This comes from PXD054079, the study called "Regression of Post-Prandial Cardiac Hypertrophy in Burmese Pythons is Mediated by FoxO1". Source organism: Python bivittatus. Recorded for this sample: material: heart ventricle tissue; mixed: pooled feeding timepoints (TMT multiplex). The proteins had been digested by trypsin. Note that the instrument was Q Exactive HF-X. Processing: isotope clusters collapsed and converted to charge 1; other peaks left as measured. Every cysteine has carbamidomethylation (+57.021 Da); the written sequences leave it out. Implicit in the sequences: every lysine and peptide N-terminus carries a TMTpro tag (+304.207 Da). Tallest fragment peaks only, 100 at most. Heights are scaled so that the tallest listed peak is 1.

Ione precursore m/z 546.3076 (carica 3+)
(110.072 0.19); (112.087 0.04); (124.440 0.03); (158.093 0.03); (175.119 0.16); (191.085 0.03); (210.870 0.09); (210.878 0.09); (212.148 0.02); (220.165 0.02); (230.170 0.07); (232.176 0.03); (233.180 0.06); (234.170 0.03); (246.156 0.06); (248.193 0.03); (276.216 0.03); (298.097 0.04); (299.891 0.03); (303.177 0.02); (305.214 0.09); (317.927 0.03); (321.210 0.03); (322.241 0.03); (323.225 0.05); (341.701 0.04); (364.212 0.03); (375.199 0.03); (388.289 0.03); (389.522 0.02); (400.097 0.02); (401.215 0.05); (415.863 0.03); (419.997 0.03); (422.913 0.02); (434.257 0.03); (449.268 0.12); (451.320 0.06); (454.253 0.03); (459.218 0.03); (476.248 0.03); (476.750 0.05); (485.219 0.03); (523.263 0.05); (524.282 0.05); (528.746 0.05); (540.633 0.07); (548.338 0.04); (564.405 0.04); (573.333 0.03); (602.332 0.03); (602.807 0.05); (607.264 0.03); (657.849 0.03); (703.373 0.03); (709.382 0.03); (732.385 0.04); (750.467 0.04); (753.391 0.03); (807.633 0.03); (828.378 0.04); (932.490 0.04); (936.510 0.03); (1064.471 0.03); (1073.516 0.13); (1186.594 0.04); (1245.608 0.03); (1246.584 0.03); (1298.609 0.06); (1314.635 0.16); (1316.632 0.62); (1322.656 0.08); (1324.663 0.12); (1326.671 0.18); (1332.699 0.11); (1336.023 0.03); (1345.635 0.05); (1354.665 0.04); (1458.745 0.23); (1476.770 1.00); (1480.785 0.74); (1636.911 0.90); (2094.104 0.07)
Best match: ERHCGELK, good, 90%
Calculated monoisotopic mass: 1635.9012 Da | Precursor error: -0.1 ppm | Protein's organism: Python bivittatus
Ion assignments: 451.320 -> y1, 564.405 -> y2, 750.467 -> y4, 524.282 -> y6++, 602.332 -> y7++, 434.257 -> b1, 364.212 -> b3++, 1073.516 -> b6, 1186.594 -> b7, 573.333 -> b2-NH3, 528.746 -> b6-NH3++, 540.633 -> p-NH3+++, 1636.911 -> p, 110.072 -> imm H, 112.087 -> imm R-NH3, 305.214 -> whole tag